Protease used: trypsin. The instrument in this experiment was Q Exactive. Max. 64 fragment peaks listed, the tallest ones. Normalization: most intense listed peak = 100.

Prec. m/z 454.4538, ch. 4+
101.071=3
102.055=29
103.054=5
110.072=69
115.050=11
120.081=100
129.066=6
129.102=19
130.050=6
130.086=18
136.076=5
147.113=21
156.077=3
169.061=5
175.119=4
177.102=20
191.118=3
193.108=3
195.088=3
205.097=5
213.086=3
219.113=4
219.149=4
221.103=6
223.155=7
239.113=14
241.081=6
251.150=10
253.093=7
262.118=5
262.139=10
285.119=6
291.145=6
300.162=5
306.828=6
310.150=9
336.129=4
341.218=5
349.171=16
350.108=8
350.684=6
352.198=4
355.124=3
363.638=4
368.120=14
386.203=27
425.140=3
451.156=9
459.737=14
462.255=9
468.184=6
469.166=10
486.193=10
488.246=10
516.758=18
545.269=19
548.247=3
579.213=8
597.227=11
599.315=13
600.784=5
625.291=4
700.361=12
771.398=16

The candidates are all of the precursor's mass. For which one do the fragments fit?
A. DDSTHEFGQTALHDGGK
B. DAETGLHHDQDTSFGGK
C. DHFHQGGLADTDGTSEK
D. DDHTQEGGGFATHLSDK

The answer is DDHTQEGGGFATHLSDK, option D.

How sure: high, 99%
Annotation:
- 120.081: immonium F
- 110.072: immonium H
- 102.055: immonium E
- 386.203: y(7)^2+
- 147.113: y(1)
- 177.102: int GF-28
- 545.269: y(11)^2+
- 129.102: y(1)-18
- 130.086: y(1)-17
- 516.758: y(10)^2+
- 771.398: y(7)
- 349.171: y(3)
- 368.120: b(3)
- 239.113: int HT
- 459.737: y(8)^2+
- 599.315: y(5)
- 700.361: y(6)
- 597.227: b(5)
- 115.050: int GG
- 262.139: y(2)
- 251.150: int HL
- 488.246: y(9)^2+
- 469.166: b(4)
- 462.255: y(4)
- 310.150: int ATH
- 451.156: b(4)-18
- 350.108: b(3)-18
- 579.213: b(5)-18
- 223.155: int HL-28
- 253.093: int DH
- 221.103: int HT-18
- 350.684: y(6)^2+
- 306.828: y(8)^3+
- 205.097: int GF
- 600.784: y(12)-18^2+
- 262.118: int GGF
- 300.162: y(5)^2+
- 363.638: b(6)^2+
- 219.113: int FA
- 352.198: int THL
- 355.124: b(6)-17^2+
- 191.118: int FA-28
- 101.071: immonium Q